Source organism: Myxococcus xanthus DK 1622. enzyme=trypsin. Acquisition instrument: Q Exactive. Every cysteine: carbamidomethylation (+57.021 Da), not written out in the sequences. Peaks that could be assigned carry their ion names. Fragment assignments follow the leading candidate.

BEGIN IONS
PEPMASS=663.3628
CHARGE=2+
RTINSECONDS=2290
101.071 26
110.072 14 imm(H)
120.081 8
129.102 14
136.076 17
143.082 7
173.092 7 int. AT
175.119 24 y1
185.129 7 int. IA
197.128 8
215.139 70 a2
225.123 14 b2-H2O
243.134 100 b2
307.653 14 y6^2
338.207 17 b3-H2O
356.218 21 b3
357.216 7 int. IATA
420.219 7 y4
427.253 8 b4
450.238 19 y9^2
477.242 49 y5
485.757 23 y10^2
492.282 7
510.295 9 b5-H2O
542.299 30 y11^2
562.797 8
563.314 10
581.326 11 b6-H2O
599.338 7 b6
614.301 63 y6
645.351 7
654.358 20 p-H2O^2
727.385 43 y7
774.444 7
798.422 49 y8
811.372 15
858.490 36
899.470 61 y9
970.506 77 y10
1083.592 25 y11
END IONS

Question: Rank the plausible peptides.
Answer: {"ELIATALHGASSR": 0.99}